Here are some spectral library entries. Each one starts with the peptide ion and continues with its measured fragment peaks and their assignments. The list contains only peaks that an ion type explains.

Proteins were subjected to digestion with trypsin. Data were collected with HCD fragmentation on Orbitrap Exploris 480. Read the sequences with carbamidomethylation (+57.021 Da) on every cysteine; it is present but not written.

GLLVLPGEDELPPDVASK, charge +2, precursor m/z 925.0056
129.102	9.22 [y1-H2O+]
147.113	14.06 [y1+]
171.113	7.58 [b2+]
185.165	6.85 [internal LV-CO]
213.160	5.60 [internal LV]
284.124	5.78 [internal PGE]
284.197	56.45 [b3+]
355.271	16.24 [a4+]
383.265	43.73 [b4+]
399.151	7.65 [internal PGED]
468.353	5.73 [a5+]
496.351	7.62 [b5+]
528.194	6.22 [internal PGEDE]
616.332	7.63 [y6+]
641.278	10.57 [internal PGEDEL]
677.334	20.73 [y13++]
713.382	83.25 [y7+]
733.873	13.28 [y14++]
826.469	8.41 [y8+]
1070.532	11.18 [y10+]
1256.603	4.90 [y12+]
1335.643	6.64 [y13-H2O+]
1353.653	100.00 [y13+]
1466.735	15.12 [y14+]
Estimated probability: 0.99

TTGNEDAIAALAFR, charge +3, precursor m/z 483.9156
115.086	10.02 [internal AA-CO]
120.080	4.63 [imm F]
143.081	6.28 [internal AA]
157.133	13.84 [internal AI-CO]
158.092	6.25 [y1-NH3+]
172.072	2.52 [internal GN]
175.108	8.17 [a2+]
175.119	23.88 [y1+]
185.092	3.64 [b2-H2O+]
185.128	9.43 [internal AI]
191.118	4.85 [internal AF-CO]
203.102	5.94 [b2+]
219.112	3.54 [internal AF]
253.657	3.92 [y4++]
256.166	9.00 [internal AIA]
301.115	3.35 [internal GNE]
305.160	12.21 [y2-NH3+]
322.186	12.13 [y2+]
374.167	4.07 [b4+]
376.197	8.48 [y3-NH3+]
393.224	47.00 [y3+]
416.137	2.74 [internal GNED]
489.282	5.39 [y4-NH3+]
503.209	6.70 [b5+]
506.307	49.22 [y4+]
577.344	68.16 [y5+]
600.226	5.01 [b6-H2O+]
618.236	13.57 [b6+]
648.382	100.00 [y6+]
671.260	12.71 [b7-H2O+]
672.249	14.76 [b7-NH3+]
689.272	22.57 [b7+]
761.466	10.04 [y7+]
802.358	6.32 [b8+]
832.498	3.07 [y8+]
Estimated probability: 0.99

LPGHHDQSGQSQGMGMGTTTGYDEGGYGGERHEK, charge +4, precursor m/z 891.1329
136.076	6.56 [imm Y]
216.098	7.39 [internal QS]
273.119	8.22 [internal QSG]
529.243	33.93 [b10++]
563.754	15.64 [b11-H2O++]
569.315	6.17 [y4+]
572.762	23.28 [b11++]
609.777	8.37 [y11++]
627.783	11.49 [b12-H2O++]
628.282	12.20 [b12-NH3++]
636.789	20.28 [b12++]
656.297	12.33 [b13-H2O++]
656.792	13.88 [b13-NH3++]
665.300	58.11 [b13++]
730.818	15.19 [b14++]
750.825	10.64 [b15-NH3++]
759.328	23.37 [b15++]
777.331	14.48 [y14++]
785.372	8.32 [b7+]
812.397	10.65 [y7+]
827.858	18.51 [y15++]
872.397	6.66 [b8+]
878.381	25.79 [y16++]
886.883	6.29 [prec-NH3++++]
887.128	8.73 [prec-NH3++++ 13C]
887.383	8.84 [prec-NH3++++ 13C2]
928.907	17.69 [y17++]
929.414	22.17 [b9+]
948.409	11.02 [y18-H2O++]
957.415	78.59 [y18++]
1022.933	23.44 [y19++]
1042.438	9.64 [y20-H2O++]
1051.446	100.00 [y20++]
1057.476	19.86 [b10+]
1089.506	15.10 [y10+]
1116.966	23.67 [y21++]
1126.507	9.62 [b11-H2O+]
1136.473	12.87 [y22-H2O++]
1144.515	11.17 [b11+]
1145.477	80.44 [y22++]
1200.995	9.07 [y23-NH3++]
1209.512	6.12 [y23++]
1218.547	16.81 [y11+]
1253.027	14.38 [y24++]
1329.594	6.35 [b13+]
1333.579	9.36 [y12+]
1553.660	7.23 [y14+]
Estimated probability: 0.99